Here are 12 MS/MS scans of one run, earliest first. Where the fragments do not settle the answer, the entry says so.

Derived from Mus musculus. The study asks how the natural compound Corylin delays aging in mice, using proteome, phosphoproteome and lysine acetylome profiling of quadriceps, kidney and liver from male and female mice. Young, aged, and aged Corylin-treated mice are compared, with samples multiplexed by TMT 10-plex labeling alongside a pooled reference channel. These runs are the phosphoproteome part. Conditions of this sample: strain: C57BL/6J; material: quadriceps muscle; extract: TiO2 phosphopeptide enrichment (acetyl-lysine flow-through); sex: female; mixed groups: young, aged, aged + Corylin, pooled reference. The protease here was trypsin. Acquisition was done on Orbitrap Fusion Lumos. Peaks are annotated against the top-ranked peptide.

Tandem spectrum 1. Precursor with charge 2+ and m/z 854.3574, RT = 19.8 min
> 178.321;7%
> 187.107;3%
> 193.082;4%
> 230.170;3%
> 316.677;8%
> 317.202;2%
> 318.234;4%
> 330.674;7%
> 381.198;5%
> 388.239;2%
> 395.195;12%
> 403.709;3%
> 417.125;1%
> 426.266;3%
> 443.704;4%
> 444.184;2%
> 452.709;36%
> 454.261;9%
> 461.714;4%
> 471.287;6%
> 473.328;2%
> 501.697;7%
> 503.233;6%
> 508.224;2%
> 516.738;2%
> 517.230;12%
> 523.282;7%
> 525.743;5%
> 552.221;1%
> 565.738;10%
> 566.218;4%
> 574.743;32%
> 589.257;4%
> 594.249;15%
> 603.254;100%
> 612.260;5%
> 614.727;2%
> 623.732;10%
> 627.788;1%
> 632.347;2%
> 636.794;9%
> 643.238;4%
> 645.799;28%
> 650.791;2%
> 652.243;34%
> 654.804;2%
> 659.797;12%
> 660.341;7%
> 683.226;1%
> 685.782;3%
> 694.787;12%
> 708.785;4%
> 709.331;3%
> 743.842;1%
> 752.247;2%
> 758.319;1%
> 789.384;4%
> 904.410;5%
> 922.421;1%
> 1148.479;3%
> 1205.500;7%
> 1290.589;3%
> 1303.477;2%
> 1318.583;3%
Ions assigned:
* 193.082 = y(2) +SS
* 317.202 = b(1) +(tmt)-S
* 454.261 = b(2) +H
* 758.319 = b(4) +S(ph)H
* 501.697 = b(6)^2 +ED
* 566.218 = b(7)^2 +E
* 623.732 = b(8)^2 +D
* 1303.477 = b(9) +G
* 652.243 = b(9)^2
* 708.785 = b(10)^2 +I
* 523.282 = b(3)-98
* 603.254 = b(3)-18
* 660.341 = b(4)-98
* 789.384 = b(5)-98
* 904.410 = b(6)-98
* 452.709 = b(6)-98^2
* 517.230 = b(7)-98^2
* 1148.479 = b(8)-98
* 574.743 = b(8)-98^2
* 614.727 = b(8)-18^2
* 1205.500 = b(9)-98
* 643.238 = b(9)-18^2
* 1318.583 = b(10)-98
* 659.797 = b(10)-98^2
* 709.331 = b(11)-98^2
* 426.266 = a(2)
* 187.107 = internal VS
* 417.125 = internal DEDG
* 230.170 = whole tag
ID: (tmt)-SHS(ph)HEDEDGIVSS - 0.30

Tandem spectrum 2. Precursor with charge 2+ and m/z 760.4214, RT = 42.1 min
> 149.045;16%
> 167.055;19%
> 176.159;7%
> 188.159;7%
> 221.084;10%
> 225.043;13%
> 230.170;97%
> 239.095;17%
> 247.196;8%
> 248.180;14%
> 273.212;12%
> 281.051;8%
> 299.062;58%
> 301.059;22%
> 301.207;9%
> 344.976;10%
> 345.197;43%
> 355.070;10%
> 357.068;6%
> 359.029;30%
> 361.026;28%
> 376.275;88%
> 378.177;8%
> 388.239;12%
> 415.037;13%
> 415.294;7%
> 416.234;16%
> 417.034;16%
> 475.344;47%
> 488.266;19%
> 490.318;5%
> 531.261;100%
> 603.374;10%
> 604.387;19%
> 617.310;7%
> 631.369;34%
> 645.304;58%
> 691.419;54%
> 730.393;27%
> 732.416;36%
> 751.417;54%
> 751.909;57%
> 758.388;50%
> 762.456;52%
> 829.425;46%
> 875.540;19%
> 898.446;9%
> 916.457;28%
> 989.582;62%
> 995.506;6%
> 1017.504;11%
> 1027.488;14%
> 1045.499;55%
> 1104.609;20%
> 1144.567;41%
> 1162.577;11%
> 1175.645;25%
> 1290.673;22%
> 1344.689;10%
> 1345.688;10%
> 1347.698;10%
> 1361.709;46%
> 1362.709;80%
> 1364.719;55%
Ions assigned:
* 376.275 = y(1) +K(tmt)
* 475.344 = y(2) +V
* 604.387 = y(3) +E
* 691.419 = y(4) +S
* 762.456 = y(5) +A
* 875.540 = y(6) +L
* 989.582 = y(7) +N
* 1104.609 = y(8) +N(deam)
* 1175.645 = y(9) +A
* 345.197 = b(1) +(tmt)-D
* 416.234 = b(2) +A
* 531.261 = b(3) +N(deam)
* 645.304 = b(4) +N
* 758.388 = b(5) +L
* 829.425 = b(6) +A
* 916.457 = b(7) +S
* 1045.499 = b(8) +E
* 1144.567 = b(9) +V
* 898.446 = b(7)-18
* 1027.488 = b(8)-18
* 388.239 = a(2)
* 617.310 = a(4)
* 730.393 = a(5)
* 1017.504 = a(8)
* 751.417 = precursor-18^2
* 751.909 = precursor-17^2
* 230.170 = whole tag
ID: (tmt)-DAN(deam)NLASEVK(tmt) - 0.99
Elemental formula: C59[13C]8H112N14[15N]2O23
Theoretical neutral mass: 1518.8295 Da
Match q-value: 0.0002

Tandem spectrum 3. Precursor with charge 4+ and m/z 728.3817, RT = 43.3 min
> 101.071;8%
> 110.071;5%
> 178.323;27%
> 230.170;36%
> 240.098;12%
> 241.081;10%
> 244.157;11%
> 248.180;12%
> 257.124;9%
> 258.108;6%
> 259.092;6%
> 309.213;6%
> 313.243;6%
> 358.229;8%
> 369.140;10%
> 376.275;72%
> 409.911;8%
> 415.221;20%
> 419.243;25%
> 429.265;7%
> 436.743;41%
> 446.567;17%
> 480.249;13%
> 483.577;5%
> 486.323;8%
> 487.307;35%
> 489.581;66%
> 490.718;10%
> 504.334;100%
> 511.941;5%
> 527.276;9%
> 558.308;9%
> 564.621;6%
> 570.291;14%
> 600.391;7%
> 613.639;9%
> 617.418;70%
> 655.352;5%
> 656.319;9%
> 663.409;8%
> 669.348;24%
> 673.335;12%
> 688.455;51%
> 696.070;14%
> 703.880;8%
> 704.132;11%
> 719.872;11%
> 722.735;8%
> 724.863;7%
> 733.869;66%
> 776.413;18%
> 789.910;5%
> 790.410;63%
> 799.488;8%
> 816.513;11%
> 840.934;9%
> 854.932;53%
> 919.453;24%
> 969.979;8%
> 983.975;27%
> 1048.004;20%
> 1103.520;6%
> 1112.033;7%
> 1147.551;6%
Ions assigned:
* 376.275 = y(1) +K(tmt)
* 504.334 = y(2) +Q
* 617.418 = y(3) +L
* 309.213 = y(3)^2
* 688.455 = y(4) +A
* 816.513 = y(5) +Q
* 358.229 = b(1) +(tmt)-Q
* 429.265 = b(2) +A
* 558.308 = b(3) +E
* 673.335 = b(4) +D
* 415.221 = b(5)^2 +R
* 486.323 = y(2)-18
* 487.307 = y(2)-17
* 244.157 = y(2)-17^2
* 600.391 = y(3)-17
* 799.488 = y(5)-17
* 101.071 = imm. Q
* 230.170 = whole tag
ID: (tmt)-QAEDRC(mmts)K(tmt)QLEEEQQALQK(tmt) at M+3 - 0.35; alternatively (tmt)-QAEDRC(mmts)K(tmt)Q(deam)LEEEQQALQK(tmt) at M+2 - 0.30; alternatively (tmt)-QAEDRC(mmts)K(tmt)QLEEEQ(deam)QALQK(tmt) at M+2 - 0.25

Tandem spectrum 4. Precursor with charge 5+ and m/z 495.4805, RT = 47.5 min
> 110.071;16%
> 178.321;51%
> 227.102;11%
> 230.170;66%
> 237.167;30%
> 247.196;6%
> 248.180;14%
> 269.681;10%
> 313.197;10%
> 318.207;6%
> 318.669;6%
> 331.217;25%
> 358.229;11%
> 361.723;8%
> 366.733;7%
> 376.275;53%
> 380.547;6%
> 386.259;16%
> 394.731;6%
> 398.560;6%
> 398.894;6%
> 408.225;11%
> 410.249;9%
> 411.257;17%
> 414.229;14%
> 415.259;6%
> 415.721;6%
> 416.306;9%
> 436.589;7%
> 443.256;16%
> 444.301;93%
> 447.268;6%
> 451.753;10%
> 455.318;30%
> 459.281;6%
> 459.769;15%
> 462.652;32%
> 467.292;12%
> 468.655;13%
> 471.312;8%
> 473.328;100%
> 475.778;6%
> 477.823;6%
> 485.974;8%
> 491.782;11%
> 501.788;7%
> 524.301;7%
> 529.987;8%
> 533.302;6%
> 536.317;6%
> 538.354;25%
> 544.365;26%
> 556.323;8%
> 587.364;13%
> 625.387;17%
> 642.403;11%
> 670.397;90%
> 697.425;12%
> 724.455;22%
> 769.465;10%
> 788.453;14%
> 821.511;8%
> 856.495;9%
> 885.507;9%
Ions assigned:
* 376.275 = y(1) +K(tmt)
* 473.328 = y(2) +P
* 237.167 = y(2)^2
* 544.365 = y(3) +A
* 788.453 = y(5) +PM(ox)
* 394.731 = y(5)^2
* 885.507 = y(6) +P
* 443.256 = y(6)^2
* 491.782 = y(7)^2 +P
* 331.217 = b(1) +(tmt)-T
* 444.301 = b(2) +L
* 670.397 = b(4) +PQ(deam)
* 769.465 = b(5) +V
* 455.318 = y(2)-18
* 724.455 = y(5)-64
* 821.511 = y(6)-64
* 411.257 = y(6)-64^2
* 533.302 = y(8)-18^2
* 697.425 = b(9)-98^2
* 416.306 = a(2)
* 642.403 = a(4)
* 227.102 = internal PQ(deam)
* 230.170 = whole tag
ID: (tmt)-TLPQ(deam)VS(ph)PK(tmt)TPPPM(ox)APK(tmt) - 0.85
Elemental formula: C101[13C]12H189N21[15N]3O32PS
Theoretical neutral mass: 2472.3672 Da

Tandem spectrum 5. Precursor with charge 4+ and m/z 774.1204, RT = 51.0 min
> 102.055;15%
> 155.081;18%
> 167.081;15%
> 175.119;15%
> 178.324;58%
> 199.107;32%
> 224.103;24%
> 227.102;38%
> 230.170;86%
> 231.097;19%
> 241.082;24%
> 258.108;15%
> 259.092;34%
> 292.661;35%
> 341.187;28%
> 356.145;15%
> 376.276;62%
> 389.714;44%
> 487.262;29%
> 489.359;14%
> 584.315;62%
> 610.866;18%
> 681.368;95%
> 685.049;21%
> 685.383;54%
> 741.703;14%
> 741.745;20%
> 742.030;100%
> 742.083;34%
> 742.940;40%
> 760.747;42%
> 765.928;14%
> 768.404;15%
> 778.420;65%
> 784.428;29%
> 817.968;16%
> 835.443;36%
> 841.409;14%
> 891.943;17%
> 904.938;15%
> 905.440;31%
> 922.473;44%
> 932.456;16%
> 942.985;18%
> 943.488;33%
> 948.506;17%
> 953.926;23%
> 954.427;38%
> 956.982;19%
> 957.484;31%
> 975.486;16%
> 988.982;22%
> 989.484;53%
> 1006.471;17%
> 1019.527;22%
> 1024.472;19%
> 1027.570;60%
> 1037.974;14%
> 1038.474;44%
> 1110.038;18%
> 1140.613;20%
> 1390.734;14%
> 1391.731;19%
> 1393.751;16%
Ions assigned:
* 175.119 = y(1) +R
* 487.262 = y(5)
* 584.315 = y(6) +P
* 292.661 = y(6)^2
* 681.368 = y(7) +P
* 341.187 = y(7)^2
* 778.420 = y(8) +P
* 389.714 = y(8)^2
* 835.443 = y(9) +G
* 922.473 = y(10) +S
* 1019.527 = y(11) +P
* 953.926 = b(15)^2
* 1037.974 = b(17)^2 +PA
* 905.440 = y(10)-17
* 904.938 = b(15)-98^2
* 988.982 = b(17)-98^2
* 230.170 = whole tag
* 954.427 = b(15)^2 isotope
ID: (tmt)-SFS(ph)M(ox)Q(deam)DLTTIRGDGAPAPSGPPPPGTGR - 0.90
Elemental formula: C126[13C]4H207N35[15N]O47PS
Theoretical neutral mass: 3092.4477 Da

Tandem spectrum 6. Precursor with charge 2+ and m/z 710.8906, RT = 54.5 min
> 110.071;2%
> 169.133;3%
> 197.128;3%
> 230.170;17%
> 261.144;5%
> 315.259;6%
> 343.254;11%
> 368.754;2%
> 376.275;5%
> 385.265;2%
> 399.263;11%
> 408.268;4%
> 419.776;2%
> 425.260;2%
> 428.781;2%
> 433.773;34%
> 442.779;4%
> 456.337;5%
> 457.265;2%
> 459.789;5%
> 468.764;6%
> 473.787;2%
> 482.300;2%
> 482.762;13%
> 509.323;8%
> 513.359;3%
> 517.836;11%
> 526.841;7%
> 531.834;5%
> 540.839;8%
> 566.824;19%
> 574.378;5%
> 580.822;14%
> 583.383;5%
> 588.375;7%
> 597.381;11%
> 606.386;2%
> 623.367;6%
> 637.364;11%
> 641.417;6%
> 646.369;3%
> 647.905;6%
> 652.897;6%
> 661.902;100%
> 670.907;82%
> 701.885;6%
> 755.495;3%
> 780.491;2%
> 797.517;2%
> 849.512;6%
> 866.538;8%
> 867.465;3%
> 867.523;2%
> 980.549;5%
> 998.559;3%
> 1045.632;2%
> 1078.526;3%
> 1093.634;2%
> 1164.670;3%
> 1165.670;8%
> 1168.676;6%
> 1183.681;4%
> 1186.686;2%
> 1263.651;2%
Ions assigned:
* 261.144 = y(2) +LE
* 457.265 = y(4) +PV
* 1078.526 = y(9)
* 343.254 = b(1) +(tmt)-L
* 456.337 = b(2) +L
* 513.359 = b(3) +G
* 641.417 = b(4) +Q
* 797.517 = b(5) +R
* 399.263 = b(5)^2
* 482.762 = b(6)^2 +S(ph)
* 580.822 = b(8)^2 +PV
* 637.364 = b(9)^2 +L
* 867.465 = y(8)-98
* 980.549 = y(9)-98
* 780.491 = b(5)-17
* 866.538 = b(6)-98
* 433.773 = b(6)-98^2
* 482.300 = b(7)-98^2
* 531.834 = b(8)-98^2
* 588.375 = b(9)-98^2
* 315.259 = a(1)
* 661.902 = precursor-98^2
* 701.885 = precursor-18^2
* 169.133 = internal PV-28
* 197.128 = internal PV
* 230.170 = whole tag
ID: (tmt)-LLGQRS(ph)PVLE - 0.99
Elemental formula: C57[13C]4H107N15[15N]O20P
Theoretical neutral mass: 1419.7690 Da
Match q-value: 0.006
Specificity: one end was not made by the enzyme

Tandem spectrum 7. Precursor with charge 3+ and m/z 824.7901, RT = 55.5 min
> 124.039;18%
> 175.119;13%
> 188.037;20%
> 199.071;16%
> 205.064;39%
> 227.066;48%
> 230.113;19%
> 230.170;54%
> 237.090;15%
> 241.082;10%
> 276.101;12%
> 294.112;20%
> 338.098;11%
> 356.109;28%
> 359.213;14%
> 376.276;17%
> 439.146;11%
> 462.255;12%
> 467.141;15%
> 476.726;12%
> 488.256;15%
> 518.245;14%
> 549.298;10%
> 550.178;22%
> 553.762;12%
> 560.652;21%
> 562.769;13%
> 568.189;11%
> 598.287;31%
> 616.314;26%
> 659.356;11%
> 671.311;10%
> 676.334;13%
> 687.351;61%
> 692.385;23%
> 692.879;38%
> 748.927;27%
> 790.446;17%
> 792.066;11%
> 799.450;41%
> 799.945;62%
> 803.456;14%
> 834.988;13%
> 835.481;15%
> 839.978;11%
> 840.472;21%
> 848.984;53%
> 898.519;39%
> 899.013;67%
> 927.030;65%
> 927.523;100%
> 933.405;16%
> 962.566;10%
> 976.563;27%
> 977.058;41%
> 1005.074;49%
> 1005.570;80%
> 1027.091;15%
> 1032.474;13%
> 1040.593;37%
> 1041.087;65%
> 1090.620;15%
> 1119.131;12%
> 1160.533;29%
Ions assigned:
* 237.090 = y(2) +M(ox)A
* 294.112 = y(3) +G
* 359.213 = b(1) +(tmt)-E
* 488.256 = b(2) +E
* 616.314 = b(3) +Q
* 687.351 = b(4) +A
* 692.385 = b(8)^2
* 748.927 = b(9)^2 +I
* 799.450 = b(10)^2 +T
* 848.984 = b(11)^2 +V
* 898.519 = b(12)^2 +V
* 927.030 = b(13)^2 +G
* 976.563 = b(14)^2 +V
* 1005.074 = b(15)^2 +G
* 1040.593 = b(16)^2 +A
* 230.113 = y(3)-64
* 276.101 = y(3)-18
* 790.446 = b(10)-18^2
* 839.978 = b(11)-18^2
* 840.472 = b(11)-17^2
* 659.356 = a(4)
* 803.456 = precursor-64^3
* 230.170 = whole tag
* 899.013 = b(12)^2 isotope
* 927.523 = b(13)^2 isotope
* 977.058 = b(14)^2 isotope
* 1005.570 = b(15)^2 isotope
* 1041.087 = b(16)^2 isotope
ID: (tmt)-EEQAPQNK(tmt)ITVVGVGAVGM(ox)A - 0.99
Elemental formula: C101[13C]8H184N26[15N]2O34S
Theoretical neutral mass: 2471.3460 Da
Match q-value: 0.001
Specificity: one end was not made by the enzyme

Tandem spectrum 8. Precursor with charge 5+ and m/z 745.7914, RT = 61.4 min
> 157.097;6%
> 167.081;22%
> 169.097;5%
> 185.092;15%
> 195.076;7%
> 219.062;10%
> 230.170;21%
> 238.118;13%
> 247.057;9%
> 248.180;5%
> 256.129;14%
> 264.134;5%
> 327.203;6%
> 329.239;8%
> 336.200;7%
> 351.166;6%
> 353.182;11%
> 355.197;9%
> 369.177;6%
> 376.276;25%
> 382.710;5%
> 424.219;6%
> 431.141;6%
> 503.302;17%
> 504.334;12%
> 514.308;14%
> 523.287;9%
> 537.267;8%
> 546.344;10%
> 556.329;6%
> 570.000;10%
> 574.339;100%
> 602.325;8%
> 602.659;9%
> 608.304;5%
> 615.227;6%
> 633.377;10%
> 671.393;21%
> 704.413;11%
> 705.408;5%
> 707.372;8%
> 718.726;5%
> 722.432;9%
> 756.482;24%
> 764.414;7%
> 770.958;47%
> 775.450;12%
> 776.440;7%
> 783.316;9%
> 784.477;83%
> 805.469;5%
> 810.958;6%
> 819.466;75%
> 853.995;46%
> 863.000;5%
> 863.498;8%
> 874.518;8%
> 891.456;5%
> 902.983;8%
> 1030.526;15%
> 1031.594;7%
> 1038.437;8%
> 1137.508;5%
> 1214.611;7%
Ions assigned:
* 376.276 = y(1) +K(tmt)
* 504.334 = y(2) +Q
* 633.377 = y(3) +E
* 704.413 = y(4) +A
* 775.450 = y(5) +A
* 874.518 = y(6) +V
* 722.432 = y(9)^2 +PK(tmt)N(deam)
* 770.958 = y(10)^2 +P
* 514.308 = y(10)^3
* 863.000 = y(12)^2 +PS
* 329.239 = b(1) +(tmt)-V
* 503.302 = b(3) +SS
* 574.339 = b(4) +A
* 671.393 = b(5) +P
* 784.477 = b(6) +I
* 1030.526 = b(8) +PC(mmts)
* 1214.611 = b(10) +PS
* 805.469 = y(11)-18^2
* 853.995 = y(12)-18^2
* 556.329 = b(4)-18
* 546.344 = a(4)
* 756.482 = a(6)
* 157.097 = internal PS-28
* 167.081 = internal PS-18
* 169.097 = internal AP
* 185.092 = internal PS
* 219.062 = internal PC(mmts)-28
* 238.118 = internal SAP-18
* 247.057 = internal PC(mmts)
* 256.129 = internal SAP
* 353.182 = internal PSPA
* 355.197 = internal AVPS
* 369.177 = internal PSPS
* 431.141 = internal PC(mmts)PS
* 537.267 = internal PSPSPA
* 615.227 = internal PC(mmts)PSPS
* 230.170 = whole tag
* 863.498 = y(12)^2 isotope
ID: (tmt)-VSSAPIPC(mmts)PSPSPAPS(ph)AVPSPPK(tmt)N(deam)VAAEQK(tmt) - 0.90
Elemental formula: C153[13C]12H270N36[15N]3O51PS2
Theoretical neutral mass: 3723.9226 Da

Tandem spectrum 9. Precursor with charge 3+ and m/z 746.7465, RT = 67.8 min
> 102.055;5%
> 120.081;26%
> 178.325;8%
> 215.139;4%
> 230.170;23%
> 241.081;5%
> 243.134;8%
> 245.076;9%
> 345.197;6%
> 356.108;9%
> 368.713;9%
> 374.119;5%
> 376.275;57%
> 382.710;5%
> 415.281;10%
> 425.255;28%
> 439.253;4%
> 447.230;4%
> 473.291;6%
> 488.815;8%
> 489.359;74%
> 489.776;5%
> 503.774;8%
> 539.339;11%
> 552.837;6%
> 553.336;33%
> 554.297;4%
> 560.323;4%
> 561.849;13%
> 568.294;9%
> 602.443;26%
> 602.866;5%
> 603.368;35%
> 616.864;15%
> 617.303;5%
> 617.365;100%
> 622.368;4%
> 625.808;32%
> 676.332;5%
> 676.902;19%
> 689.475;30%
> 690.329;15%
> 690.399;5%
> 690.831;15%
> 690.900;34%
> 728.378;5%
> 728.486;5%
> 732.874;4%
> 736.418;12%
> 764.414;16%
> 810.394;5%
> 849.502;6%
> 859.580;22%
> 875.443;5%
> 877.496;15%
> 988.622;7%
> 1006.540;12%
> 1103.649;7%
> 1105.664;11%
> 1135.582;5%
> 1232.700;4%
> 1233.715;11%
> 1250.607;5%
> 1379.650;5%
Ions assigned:
* 376.275 = y(1) +K(tmt)
* 489.359 = y(2) +L
* 602.443 = y(3) +I
* 689.475 = y(4) +S
* 859.580 = y(6) +LG
* 988.622 = y(7) +E
* 1103.649 = y(8) +D
* 1232.700 = y(9) +E
* 473.291 = b(2) +DK(tmt)
* 560.323 = b(3) +S
* 764.414 = b(5) +GF
* 382.710 = b(5)^2
* 877.496 = b(6) +I
* 439.253 = b(6)^2
* 1006.540 = b(7) +E
* 503.774 = b(7)^2
* 1135.582 = b(8) +E
* 568.294 = b(8)^2
* 1250.607 = b(9) +D
* 625.808 = b(9)^2
* 1379.650 = b(10) +E
* 690.329 = b(10)^2
* 875.443 = b(14)^2
* 728.486 = y(5)-18
* 736.418 = a(5)
* 849.502 = a(6)
* 215.139 = internal IE-28
* 243.134 = internal IE
* 245.076 = internal ED
* 356.108 = internal EED-18
* 374.119 = internal EED
* 102.055 = imm. E
* 120.081 = imm. F
* 230.170 = whole tag
* 690.831 = b(10)^2 isotope
ID: DK(tmt)SGFIEEDELGSILK(tmt) - 0.99
Elemental formula: C94[13C]8H166N20[15N]2O33
Theoretical neutral mass: 2237.2197 Da
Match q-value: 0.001

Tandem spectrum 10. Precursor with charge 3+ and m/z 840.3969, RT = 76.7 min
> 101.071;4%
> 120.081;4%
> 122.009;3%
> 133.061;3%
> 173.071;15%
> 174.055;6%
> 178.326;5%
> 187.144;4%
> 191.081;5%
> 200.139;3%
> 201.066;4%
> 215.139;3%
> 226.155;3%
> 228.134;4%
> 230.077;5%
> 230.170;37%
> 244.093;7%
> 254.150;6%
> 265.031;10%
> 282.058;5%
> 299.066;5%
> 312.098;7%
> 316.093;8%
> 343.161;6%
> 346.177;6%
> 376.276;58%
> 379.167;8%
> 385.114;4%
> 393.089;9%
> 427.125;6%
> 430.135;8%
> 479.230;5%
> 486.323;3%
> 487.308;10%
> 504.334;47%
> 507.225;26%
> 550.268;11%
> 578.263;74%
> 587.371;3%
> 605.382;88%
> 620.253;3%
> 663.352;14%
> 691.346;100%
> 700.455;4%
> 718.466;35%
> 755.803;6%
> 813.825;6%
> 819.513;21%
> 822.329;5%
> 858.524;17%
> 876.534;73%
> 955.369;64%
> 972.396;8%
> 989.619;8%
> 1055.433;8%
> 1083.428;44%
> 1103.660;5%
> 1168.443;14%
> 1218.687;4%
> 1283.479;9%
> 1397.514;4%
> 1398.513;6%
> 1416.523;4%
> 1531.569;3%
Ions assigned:
* 376.276 = y(1) +K(tmt)
* 504.334 = y(2) +Q
* 605.382 = y(3) +T
* 718.466 = y(4) +L
* 819.513 = y(5) +T
* 876.534 = y(6) +G
* 989.619 = y(7) +L
* 1103.660 = y(8) +N
* 1218.687 = y(9) +D
* 379.167 = b(1) +(tmt)-C(mmts)
* 507.225 = b(2) +Q
* 578.263 = b(3) +A
* 691.346 = b(4) +I
* 955.369 = b(6) +C(mmts)D
* 1083.428 = b(7) +Q
* 1416.523 = b(9) +W(diox)D
* 486.323 = y(2)-18
* 487.308 = y(2)-17
* 587.371 = y(3)-18
* 700.455 = y(4)-18
* 858.524 = y(6)-18
* 822.329 = b(5)-18
* 1283.479 = b(8)-18
* 1398.513 = b(9)-18
* 479.230 = a(2)
* 550.268 = a(3)
* 663.352 = a(4)
* 1055.433 = a(7)
* 187.144 = internal TL-28
* 200.139 = internal NL-28
* 215.139 = internal TL
* 228.134 = internal NL
* 230.077 = internal DN
* 244.093 = internal DQ
* 265.031 = internal C(mmts)D
* 343.161 = internal DNL
* 393.089 = internal C(mmts)DQ
* 101.071 = imm. Q
* 230.170 = whole tag
ID: (tmt)-C(mmts)QAIC(mmts)DQW(diox)DNLGTLTQK(tmt) - 0.90
Elemental formula: C99[13C]8H173N25[15N]2O34S4
Theoretical neutral mass: 2518.1730 Da
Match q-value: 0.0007

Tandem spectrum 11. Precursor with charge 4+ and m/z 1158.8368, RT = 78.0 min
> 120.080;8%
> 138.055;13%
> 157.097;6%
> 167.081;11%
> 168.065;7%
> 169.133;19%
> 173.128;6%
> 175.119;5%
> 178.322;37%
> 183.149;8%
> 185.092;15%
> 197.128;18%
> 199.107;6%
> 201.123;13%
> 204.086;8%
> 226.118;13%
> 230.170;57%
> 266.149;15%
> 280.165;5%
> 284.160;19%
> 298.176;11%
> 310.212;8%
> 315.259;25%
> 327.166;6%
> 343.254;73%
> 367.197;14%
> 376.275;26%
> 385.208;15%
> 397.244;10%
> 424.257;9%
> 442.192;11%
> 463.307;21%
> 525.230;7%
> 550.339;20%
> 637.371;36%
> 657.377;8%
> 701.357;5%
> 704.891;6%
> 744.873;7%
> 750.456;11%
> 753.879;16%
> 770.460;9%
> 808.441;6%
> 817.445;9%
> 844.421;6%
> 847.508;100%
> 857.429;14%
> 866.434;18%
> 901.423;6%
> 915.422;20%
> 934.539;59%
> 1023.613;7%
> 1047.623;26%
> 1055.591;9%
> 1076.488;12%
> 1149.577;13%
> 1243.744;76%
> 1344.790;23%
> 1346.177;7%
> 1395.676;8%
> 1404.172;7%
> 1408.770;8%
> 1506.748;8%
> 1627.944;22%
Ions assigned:
* 376.275 = y(1) +K(tmt)
* 463.307 = y(2) +S
* 550.339 = y(3) +S
* 637.371 = y(4) +S
* 750.456 = y(5) +L
* 847.508 = y(6) +P
* 424.257 = y(6)^2
* 934.539 = y(7) +S
* 1047.623 = y(8) +L
* 1243.744 = y(10) +PV
* 1344.790 = y(11) +T
* 1627.944 = y(14) +PSV
* 343.254 = b(1) +(tmt)-I
* 915.422 = b(14)^2
* 1023.613 = b(8)-98
* 1506.748 = b(12)-98
* 753.879 = b(12)-98^2
* 866.434 = b(14)-98^2
* 1404.172 = b(24)-98^2
* 315.259 = a(1)
* 157.097 = internal PS-28
* 167.081 = internal PS-18
* 169.133 = internal VP-28
* 173.128 = internal SL-28
* 185.092 = internal PS
* 197.128 = internal VP
* 199.107 = internal TP
* 201.123 = internal SL
* 226.118 = internal PQ
* 266.149 = internal VPS-18
* 280.165 = internal VTP-18
* 284.160 = internal VPS
* 298.176 = internal VTP
* 310.212 = internal PVL
* 327.166 = internal PQT
* 385.208 = internal PSVT
* 397.244 = internal VTPV
* 442.192 = internal PQTD
* 120.080 = imm. F
* 230.170 = whole tag
ID: (tmt)-IPGS(ph)TLRSNTTS(ph)PQPQTDTFSLADVPSVTPVLSPLSSSK(tmt) at M+1 - 0.30; alternatively (tmt)-IPGST(ph)LRSNTTS(ph)PQPQTDTFSLADVPSVTPVLSPLSSSK(tmt) at M+1 - 0.10; alternatively (tmt)-IPGSTLRS(ph)NTTS(ph)PQPQTDTFSLADVPSVTPVLSPLSSSK(tmt) at M+1 - 0.10; alternatively (tmt)-IPGSTLRSNT(ph)TS(ph)PQPQTDTFSLADVPSVTPVLSPLSSSK(tmt) at M+1 - 0.05

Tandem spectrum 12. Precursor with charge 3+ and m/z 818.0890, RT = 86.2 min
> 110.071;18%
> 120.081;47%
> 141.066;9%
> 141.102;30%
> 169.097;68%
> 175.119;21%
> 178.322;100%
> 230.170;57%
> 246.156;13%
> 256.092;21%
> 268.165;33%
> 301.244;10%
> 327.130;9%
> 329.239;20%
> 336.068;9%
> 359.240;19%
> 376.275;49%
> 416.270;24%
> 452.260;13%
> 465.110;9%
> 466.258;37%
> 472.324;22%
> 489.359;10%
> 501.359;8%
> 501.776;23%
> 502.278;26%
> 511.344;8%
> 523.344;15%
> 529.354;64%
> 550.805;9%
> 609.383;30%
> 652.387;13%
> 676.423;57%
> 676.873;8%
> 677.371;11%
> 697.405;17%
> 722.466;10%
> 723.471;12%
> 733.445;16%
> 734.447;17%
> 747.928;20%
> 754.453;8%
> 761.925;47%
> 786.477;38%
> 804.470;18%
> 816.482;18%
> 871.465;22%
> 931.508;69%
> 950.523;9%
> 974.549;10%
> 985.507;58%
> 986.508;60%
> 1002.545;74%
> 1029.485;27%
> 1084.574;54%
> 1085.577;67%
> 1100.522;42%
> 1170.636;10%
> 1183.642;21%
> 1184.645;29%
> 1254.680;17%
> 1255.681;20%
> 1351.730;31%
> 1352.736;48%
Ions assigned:
* 175.119 = y(1) +R
* 246.156 = y(2) +A
* 359.240 = y(3) +L
* 472.324 = y(4) +I
* 609.383 = y(5) +H
* 722.466 = y(6) +L
* 871.465 = y(7) +C(mmts)
* 985.507 = y(8) +N
* 1084.574 = y(9) +V
* 1183.642 = y(10) +V
* 1254.680 = y(11) +A
* 1351.730 = y(12) +P
* 329.239 = b(1) +(tmt)-V
* 416.270 = b(2) +S
* 529.354 = b(3) +L
* 676.423 = b(4) +F
* 733.445 = b(5) +G
* 1029.485 = b(7) +T(ph)D
* 1100.522 = b(8) +A
* 511.344 = b(3)-18
* 816.482 = b(6)-98
* 931.508 = b(7)-98
* 1002.545 = b(8)-98
* 1170.636 = b(10)-98
* 301.244 = a(1)
* 501.359 = a(3)
* 141.102 = internal AP-28
* 169.097 = internal AP
* 268.165 = internal PAV
* 110.071 = imm. H
* 120.081 = imm. F
* 230.170 = whole tag
* 723.471 = y(6) isotope
* 734.447 = b(5) isotope
* 986.508 = y(8) isotope
* 1085.577 = y(9) isotope
* 1184.645 = y(10) isotope
* 1255.681 = y(11) isotope
* 1352.736 = y(12) isotope
ID: (tmt)-VSLFGT(ph)DAPAVVNC(mmts)LHILAR at M+1 - 0.99
Elemental formula: C103[13C]4H177N27[15N]O31PS2
Theoretical neutral mass: 2450.2418 Da
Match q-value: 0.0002